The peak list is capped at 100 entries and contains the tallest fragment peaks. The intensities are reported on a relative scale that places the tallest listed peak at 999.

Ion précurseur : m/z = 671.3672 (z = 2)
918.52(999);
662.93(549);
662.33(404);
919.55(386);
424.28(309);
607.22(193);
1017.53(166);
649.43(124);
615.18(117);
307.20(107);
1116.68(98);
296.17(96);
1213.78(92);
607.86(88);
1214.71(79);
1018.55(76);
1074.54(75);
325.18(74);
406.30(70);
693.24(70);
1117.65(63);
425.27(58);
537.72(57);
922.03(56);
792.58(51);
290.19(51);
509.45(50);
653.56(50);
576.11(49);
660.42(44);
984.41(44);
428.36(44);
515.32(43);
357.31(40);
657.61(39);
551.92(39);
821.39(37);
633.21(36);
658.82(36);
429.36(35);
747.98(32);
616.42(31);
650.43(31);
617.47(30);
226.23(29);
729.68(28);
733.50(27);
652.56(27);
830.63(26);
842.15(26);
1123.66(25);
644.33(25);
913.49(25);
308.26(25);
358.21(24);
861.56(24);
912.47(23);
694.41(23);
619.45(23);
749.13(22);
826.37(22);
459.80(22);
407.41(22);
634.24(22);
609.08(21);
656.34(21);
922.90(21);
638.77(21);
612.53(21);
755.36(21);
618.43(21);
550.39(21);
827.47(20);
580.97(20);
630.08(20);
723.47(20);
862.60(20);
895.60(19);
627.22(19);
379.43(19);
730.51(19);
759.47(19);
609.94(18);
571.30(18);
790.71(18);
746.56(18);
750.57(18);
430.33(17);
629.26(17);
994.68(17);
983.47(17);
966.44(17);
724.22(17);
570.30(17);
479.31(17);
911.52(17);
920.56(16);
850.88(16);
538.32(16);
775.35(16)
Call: KPVVPGDVLMMR, probability 0.99
Mods: none; Theoretical neutral mass: 1340.7308 Da; Error: -8.2 ppm; Explained intensity: 53%; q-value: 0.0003; Organism: Chlamydomonas reinhardtii; Measured neutral mass: 1340.720 Da
Ion assignments: [(649.43, "y5"), (821.39, "y7"), (918.52, "y8"), (1017.53, "y9"), (1116.68, "y10"), (1213.78, "y11"), (607.22, "y11++"), (226.23, "b2"), (325.18, "b3"), (424.28, "b4"), (792.58, "b8"), (307.20, "b3-H2O"), (406.30, "b4-H2O"), (662.33, "p-H2O++"), (425.27, "b4 iso1"), (650.43, "y5 iso1"), (919.55, "y8 iso1"), (1117.65, "y10 iso1"), (1214.71, "y11 iso1")]

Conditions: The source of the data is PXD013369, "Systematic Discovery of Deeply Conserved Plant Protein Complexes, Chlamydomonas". Species: Chlamydomonas reinhardtii. Sample conditions: run type: fraction series; strain: UTEX 2337 (cell wall-less); material: whole cells; extract: nuclear extract (CelLytic PN kit); method: size exclusion fractionation (BioSep-SEC-s4000), Orbitrap Fusion; fraction: 34. Cleavage enzyme: trypsin. Low-resolution MS/MS; allow 0.5 m/z on fragment masses.